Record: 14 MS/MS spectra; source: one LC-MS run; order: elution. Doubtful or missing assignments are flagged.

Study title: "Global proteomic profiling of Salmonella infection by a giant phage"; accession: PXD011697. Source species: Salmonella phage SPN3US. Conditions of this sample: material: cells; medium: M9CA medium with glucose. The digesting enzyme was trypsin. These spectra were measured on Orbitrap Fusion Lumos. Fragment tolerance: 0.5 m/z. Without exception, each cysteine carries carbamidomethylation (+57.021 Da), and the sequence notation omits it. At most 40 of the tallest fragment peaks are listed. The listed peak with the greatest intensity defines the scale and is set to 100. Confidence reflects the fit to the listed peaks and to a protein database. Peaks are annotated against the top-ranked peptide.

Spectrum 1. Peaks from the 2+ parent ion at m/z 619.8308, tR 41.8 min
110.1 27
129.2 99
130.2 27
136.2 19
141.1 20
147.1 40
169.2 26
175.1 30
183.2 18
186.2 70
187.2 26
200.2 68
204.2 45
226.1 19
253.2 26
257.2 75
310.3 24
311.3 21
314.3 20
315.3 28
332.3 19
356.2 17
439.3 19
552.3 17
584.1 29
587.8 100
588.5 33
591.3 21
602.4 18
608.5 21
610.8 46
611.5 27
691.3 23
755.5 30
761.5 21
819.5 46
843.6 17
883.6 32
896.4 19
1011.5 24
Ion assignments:
| m/z | ion |
|---|---|
| 147.1 | y1 |
| 204.2 | y2 |
| 332.3 | y3 |
| 608.5 | y5 |
| 755.5 | y6 |
| 883.6 | y7 |
| 186.2 | b2 |
| 257.2 | b3 |
| 356.2 | b4 |
| 129.2 | y1-H2O |
| 314.3 | y3-H2O |
| 315.3 | y3-NH3 |
| 591.3 | y5-NH3 |
| 169.2 | b2-NH3 |
| 610.8 | precursor-H2O++ |
| 136.2 | imm(Y) |
Leading candidate: ANAVKM(ox)YLQGK
Confidence in the match: very high, 99%
PTMs: oxidation on M6
Matched intensity: 46%
Cleavages seen: 8 of 10

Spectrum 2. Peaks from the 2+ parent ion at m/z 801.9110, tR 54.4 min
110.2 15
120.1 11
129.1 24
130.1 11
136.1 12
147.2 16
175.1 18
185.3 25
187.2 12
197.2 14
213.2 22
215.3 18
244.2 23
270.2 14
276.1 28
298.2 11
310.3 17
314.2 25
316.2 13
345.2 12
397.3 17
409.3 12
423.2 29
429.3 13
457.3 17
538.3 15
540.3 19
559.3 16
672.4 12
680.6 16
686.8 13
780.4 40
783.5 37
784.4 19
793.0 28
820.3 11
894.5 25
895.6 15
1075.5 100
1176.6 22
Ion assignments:
| m/z | ion |
|---|---|
| 175.1 | y1 |
| 820.3 | y7 |
| 1075.5 | y10 |
| 538.3 | y10++ |
| 1176.6 | y11 |
| 213.2 | b2 |
| 314.2 | b3 |
| 783.5 | b8 |
| 409.3 | b4-H2O |
| 185.3 | a2 |
| 793.0 | precursor-H2O++ |
| 784.4 | b8 13C |
Leading candidate: VITLTPSAGEMQEAR
Confidence in the match: high, 90%
PTMs: none
Matched intensity: 41%
Cleavages seen: 6 of 14

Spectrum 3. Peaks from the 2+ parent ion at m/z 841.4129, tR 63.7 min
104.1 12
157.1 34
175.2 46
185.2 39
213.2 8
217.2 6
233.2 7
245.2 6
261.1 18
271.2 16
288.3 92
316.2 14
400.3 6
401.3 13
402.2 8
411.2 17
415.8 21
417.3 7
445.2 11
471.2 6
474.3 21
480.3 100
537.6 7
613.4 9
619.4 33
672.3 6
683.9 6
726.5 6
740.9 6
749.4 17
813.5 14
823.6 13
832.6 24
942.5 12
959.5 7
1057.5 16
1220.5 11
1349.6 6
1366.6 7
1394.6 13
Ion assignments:
| m/z | ion |
|---|---|
| 175.2 | y1 |
| 474.3 | y4 |
| 415.8 | y7++ |
| 959.5 | y8 |
| 480.3 | y8++ |
| 619.4 | y10++ |
| 683.9 | y11++ |
| 749.4 | y12++ |
| 185.2 | b2 |
| 316.2 | b3 |
| 445.2 | b4 |
| 1394.6 | b12 |
| 271.2 | y2-NH3 |
| 400.3 | y3-NH3 |
| 613.4 | y5-NH3 |
| 726.5 | y6-NH3 |
| 813.5 | y7-NH3 |
| 942.5 | y8-NH3 |
| 471.2 | y8-H2O++ |
| 1057.5 | y9-NH3 |
| 1220.5 | y10-NH3 |
| 1349.6 | y11-NH3 |
| 157.1 | a2 or y1-H2O |
| 288.3 | y2 or a3 |
| 832.6 | precursor-H2O++ |
| 104.1 | imm(M) |
Leading candidate: ALMEYDESLRGELR
Confidence in the match: very high, 99%
PTMs: none
Matched intensity: 82%
Cleavages seen: 8 of 13

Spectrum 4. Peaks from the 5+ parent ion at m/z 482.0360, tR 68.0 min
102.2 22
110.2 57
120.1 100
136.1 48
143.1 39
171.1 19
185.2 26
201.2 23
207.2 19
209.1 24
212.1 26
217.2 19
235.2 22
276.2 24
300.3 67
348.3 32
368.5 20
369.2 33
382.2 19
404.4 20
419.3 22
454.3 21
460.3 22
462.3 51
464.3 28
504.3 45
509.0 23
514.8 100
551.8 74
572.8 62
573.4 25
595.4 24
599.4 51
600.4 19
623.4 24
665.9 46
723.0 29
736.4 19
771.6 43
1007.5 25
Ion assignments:
| m/z | ion |
|---|---|
| 276.2 | y2 |
| 462.3 | y3 |
| 599.4 | y4 |
| 300.3 | y4++ |
| 404.4 | y6++ |
| 1007.5 | y8 |
| 504.3 | y8++ |
| 572.8 | y9++ |
| 665.9 | y10++ |
| 723.0 | y11++ |
| 771.6 | y12++ |
| 514.8 | y12+++ |
| 185.2 | b2 |
| 348.3 | b3 |
| 419.3 | b4 |
| 623.4 | b6 |
| 595.4 | a6 or y14+++ |
| 736.4 | y5 or b7 |
| 110.2 | imm(H) |
| 120.1 | imm(F) |
| 136.1 | imm(Y) |
| 600.4 | y4 13C |
Leading candidate: IAYAFGLEPNWHAEAHHWTR
Confidence in the match: very high, 99%
PTMs: none
Matched intensity: 66%
Cleavages seen: 13 of 19

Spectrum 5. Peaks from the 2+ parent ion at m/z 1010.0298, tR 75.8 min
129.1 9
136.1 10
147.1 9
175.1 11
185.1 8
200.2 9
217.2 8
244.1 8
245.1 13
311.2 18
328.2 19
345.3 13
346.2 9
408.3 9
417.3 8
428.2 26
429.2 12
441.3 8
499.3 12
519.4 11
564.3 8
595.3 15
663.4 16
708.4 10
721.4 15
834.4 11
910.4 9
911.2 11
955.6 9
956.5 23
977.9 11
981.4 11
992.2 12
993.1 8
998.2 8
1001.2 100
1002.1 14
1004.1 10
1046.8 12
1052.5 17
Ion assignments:
| m/z | ion |
|---|---|
| 175.1 | y1 |
| 519.4 | y4 |
| 721.4 | y6 |
| 834.4 | y7 |
| 1052.5 | y9 |
| 910.4 | y16++ |
| 200.2 | b2 |
| 328.2 | b3 |
| 441.3 | b4 |
| 311.2 | b3-NH3 |
| 595.3 | b6-NH3 |
| 708.4 | b7-NH3 |
| 1001.2 | precursor-H2O++ |
Leading candidate: QAQINGLEIAFLSDSEKR
Confidence in the match: very high, 99%
PTMs: none
Matched intensity: 45%
Cleavages seen: 8 of 17

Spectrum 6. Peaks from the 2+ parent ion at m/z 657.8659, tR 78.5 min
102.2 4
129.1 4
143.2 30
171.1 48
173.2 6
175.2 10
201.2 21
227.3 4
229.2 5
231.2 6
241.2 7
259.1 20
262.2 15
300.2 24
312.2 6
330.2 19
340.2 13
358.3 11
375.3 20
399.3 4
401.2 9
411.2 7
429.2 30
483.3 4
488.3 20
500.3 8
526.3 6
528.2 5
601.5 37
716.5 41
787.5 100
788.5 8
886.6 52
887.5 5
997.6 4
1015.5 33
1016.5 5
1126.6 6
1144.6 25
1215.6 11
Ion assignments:
| m/z | ion |
|---|---|
| 175.2 | y1 |
| 262.2 | y2 |
| 375.3 | y3 |
| 488.3 | y4 |
| 601.5 | y5 |
| 716.5 | y6 |
| 787.5 | y7 |
| 886.6 | y8 |
| 1015.5 | y9 |
| 1144.6 | y10 |
| 1215.6 | y11 |
| 171.1 | b2 |
| 300.2 | b3 |
| 429.2 | b4 |
| 528.2 | b5 |
| 358.3 | y3-NH3 |
| 997.6 | y9-H2O |
| 1126.6 | y10-H2O |
| 411.2 | b4-H2O |
| 143.2 | a2 |
| 401.2 | a4 |
| 500.3 | a5 |
| 788.5 | y7 13C |
| 887.5 | y8 13C |
| 1016.5 | y9 13C |
Leading candidate: VAEEVADLLLSR
Confidence in the match: very high, 99%
PTMs: none
Matched intensity: 81%
Cleavages seen: 11 of 11

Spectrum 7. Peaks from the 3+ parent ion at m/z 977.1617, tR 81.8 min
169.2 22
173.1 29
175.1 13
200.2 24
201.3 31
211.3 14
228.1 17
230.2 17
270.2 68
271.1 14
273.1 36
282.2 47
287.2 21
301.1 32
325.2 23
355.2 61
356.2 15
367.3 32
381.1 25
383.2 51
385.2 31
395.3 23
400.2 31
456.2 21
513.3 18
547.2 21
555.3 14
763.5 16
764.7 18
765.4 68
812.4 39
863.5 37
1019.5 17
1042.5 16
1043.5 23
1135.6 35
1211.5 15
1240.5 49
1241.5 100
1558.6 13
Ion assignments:
| m/z | ion |
|---|---|
| 763.5 | y6 |
| 1135.6 | y19++ |
| 301.1 | b2 |
| 400.2 | b3 |
| 547.2 | b4 |
| 1240.5 | b21++ |
| 383.2 | b3-NH3 |
| 273.1 | a2 |
Leading candidate: NWVM(ox)IPHVTHFDKTDITDLEAFRK
Confidence in the match: high, 90%
PTMs: oxidation on M4
Matched intensity: 23%
Cleavages seen: 6 of 23

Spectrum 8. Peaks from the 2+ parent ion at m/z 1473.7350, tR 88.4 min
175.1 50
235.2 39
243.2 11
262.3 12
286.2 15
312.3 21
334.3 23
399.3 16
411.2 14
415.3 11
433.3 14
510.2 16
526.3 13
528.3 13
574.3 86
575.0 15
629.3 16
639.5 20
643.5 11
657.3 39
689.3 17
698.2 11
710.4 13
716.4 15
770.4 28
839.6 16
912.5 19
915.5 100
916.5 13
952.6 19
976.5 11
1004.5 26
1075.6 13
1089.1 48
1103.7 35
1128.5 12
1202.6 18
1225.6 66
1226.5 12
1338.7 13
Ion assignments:
| m/z | ion |
|---|---|
| 175.1 | y1 |
| 312.3 | y2 |
| 411.2 | y3 |
| 574.3 | y4 |
| 689.3 | y5 |
| 915.5 | y7 |
| 1128.5 | y9 |
| 1225.6 | y10 |
| 1338.7 | y11 |
| 1089.1 | y18++ |
| 286.2 | b3 |
| 399.3 | b4 |
| 528.3 | b5 |
| 657.3 | b6 |
| 770.4 | b7 |
| 1004.5 | b9 |
| 1103.7 | b10 |
| 1202.6 | b11 |
| 510.2 | b5-H2O |
| 629.3 | a6 |
| 976.5 | a9 |
| 1075.6 | a10 |
| 916.5 | y7 13C |
| 1226.5 | y10 13C |
Leading candidate: GLDIEELPHVVNYELPNVPEDYVHR
Confidence in the match: very high, 99%
PTMs: none
Matched intensity: 73%
Cleavages seen: 17 of 24

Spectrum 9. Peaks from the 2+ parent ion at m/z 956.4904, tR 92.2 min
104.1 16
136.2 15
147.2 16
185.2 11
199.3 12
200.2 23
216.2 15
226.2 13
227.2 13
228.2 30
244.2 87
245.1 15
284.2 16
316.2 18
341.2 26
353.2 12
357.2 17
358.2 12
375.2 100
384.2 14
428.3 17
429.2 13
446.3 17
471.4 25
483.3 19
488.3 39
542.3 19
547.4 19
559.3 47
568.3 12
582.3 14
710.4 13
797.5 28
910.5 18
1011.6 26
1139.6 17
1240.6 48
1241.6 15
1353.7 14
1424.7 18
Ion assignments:
| m/z | ion |
|---|---|
| 147.2 | y1 |
| 446.3 | y4 |
| 547.4 | y5 |
| 710.4 | y6 |
| 797.5 | y7 |
| 910.5 | y8 |
| 1011.6 | y9 |
| 1139.6 | y10 |
| 1240.6 | y11 |
| 1353.7 | y12 |
| 1424.7 | y13 |
| 244.2 | b2 |
| 375.2 | b3 |
| 488.3 | b4 |
| 559.3 | b5 |
| 228.2 | y2-H2O |
| 428.3 | y4-H2O |
| 226.2 | b2-H2O |
| 357.2 | b3-H2O |
| 471.4 | b4-NH3 |
| 542.3 | b5-NH3 |
| 216.2 | a2 |
| 104.1 | imm(M) |
| 136.2 | imm(Y) |
| 1241.6 | y11 13C |
Leading candidate: NEMLAITQTLSYTEAVK
Confidence in the match: very high, 99%
PTMs: none
Matched intensity: 75%
Cleavages seen: 13 of 16

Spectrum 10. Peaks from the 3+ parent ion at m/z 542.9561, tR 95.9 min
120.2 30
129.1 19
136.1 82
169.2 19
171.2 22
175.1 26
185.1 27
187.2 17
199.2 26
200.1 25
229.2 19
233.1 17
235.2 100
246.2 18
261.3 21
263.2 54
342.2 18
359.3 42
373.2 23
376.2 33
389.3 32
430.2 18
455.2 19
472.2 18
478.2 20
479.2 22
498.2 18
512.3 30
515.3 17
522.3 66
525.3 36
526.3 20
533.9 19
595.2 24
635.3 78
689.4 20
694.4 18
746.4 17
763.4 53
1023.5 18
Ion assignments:
| m/z | ion |
|---|---|
| 175.1 | y1 |
| 246.2 | y2 |
| 359.3 | y3 |
| 522.3 | y4 |
| 635.3 | y5 |
| 763.4 | y6 |
| 1023.5 | y8 |
| 512.3 | y8++ |
| 263.2 | b2 |
| 376.2 | b3 |
| 746.4 | y6-NH3 |
| 235.2 | a2 |
| 342.2 | y3-NH3 or b6-H2O++ |
| 136.1 | imm(Y) |
Leading candidate: DFIIDPYQIYLAR
Confidence in the match: very high, 99%
PTMs: none
Matched intensity: 53%
Cleavages seen: 9 of 12

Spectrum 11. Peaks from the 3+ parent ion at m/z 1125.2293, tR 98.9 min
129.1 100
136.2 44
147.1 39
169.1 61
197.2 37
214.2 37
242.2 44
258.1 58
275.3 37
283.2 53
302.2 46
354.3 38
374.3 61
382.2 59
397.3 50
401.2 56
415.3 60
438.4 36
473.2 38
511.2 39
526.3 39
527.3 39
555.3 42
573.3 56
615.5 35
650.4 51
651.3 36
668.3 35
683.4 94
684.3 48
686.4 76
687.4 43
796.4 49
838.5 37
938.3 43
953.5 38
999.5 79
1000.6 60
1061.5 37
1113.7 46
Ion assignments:
| m/z | ion |
|---|---|
| 147.1 | y1 |
| 438.4 | y4 |
| 650.4 | y6 |
| 838.5 | y8 |
| 953.5 | y9 |
| 938.3 | y18++ |
| 129.1 | y1-H2O |
Leading candidate: GTLM(ox)ATLPANVEGDIPAIGFISHVDTSPDFSGK
Confidence in the match: low, 60%

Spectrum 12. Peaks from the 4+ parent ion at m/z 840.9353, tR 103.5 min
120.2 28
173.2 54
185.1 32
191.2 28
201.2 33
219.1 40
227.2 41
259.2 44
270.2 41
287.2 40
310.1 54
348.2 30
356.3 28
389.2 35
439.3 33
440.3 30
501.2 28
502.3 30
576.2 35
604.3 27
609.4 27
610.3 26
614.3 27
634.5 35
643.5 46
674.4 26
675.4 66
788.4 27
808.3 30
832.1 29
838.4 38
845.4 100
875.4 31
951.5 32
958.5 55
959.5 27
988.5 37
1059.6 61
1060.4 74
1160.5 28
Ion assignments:
| m/z | ion |
|---|---|
| 389.2 | y3 |
| 502.3 | y4 |
| 287.2 | y5++ |
| 788.4 | y7 |
| 845.4 | y8 |
| 958.5 | y9 |
| 1059.6 | y10 |
| 643.5 | y12++ |
| 219.1 | b2 |
| 191.2 | a2 |
| 120.2 | imm(F) |
| 959.5 | y9 13C |
Leading candidate: AFLEEVDKLSQQNITMDLPETLGSQAILEK
Confidence in the match: high, 90%
PTMs: none
Matched intensity: 34%
Cleavages seen: 9 of 29

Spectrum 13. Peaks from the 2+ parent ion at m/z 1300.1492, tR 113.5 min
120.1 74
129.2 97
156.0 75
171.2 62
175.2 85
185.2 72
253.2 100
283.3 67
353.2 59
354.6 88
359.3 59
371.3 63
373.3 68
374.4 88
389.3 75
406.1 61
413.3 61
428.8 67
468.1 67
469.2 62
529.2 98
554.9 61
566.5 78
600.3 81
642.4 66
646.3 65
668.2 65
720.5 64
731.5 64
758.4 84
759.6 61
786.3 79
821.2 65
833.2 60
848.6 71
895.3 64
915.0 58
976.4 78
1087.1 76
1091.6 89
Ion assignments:
| m/z | ion |
|---|---|
| 175.2 | y1 |
| 389.3 | y3 |
| 848.6 | y8 |
| 1091.6 | y10 |
| 373.3 | b3 |
| 731.5 | b7 |
| 646.3 | y6 or y12++ |
Leading candidate: FPQSGTLEFSDVTVDQTTGSITLR
Confidence in the match: high, 90%
PTMs: none
Matched intensity: 18%
Cleavages seen: 6 of 23

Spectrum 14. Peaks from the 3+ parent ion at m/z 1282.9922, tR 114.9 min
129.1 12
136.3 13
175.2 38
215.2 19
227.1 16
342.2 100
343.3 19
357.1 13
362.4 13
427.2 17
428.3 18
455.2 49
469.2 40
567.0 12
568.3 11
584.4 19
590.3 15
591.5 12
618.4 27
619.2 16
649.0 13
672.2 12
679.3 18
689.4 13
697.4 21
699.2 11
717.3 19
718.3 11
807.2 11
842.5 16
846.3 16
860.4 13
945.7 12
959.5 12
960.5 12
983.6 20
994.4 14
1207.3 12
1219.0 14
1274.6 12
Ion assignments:
| m/z | ion |
|---|---|
| 175.2 | y1 |
| 983.6 | y17++ |
| 1274.6 | y23++ |
| 469.2 | b4 |
| 584.4 | b5 |
| 697.4 | b6 |
| 860.4 | b7 |
| 959.5 | b8 |
| 679.3 | b6-H2O |
| 842.5 | b7-H2O |
| 215.2 | a2 |
| 136.3 | imm(Y) |
Leading candidate: ELPEDIYVVIEIPANADPIKYEVDKESGALFVDR
Confidence in the match: high, 90%
PTMs: none
Matched intensity: 32%
Cleavages seen: 8 of 33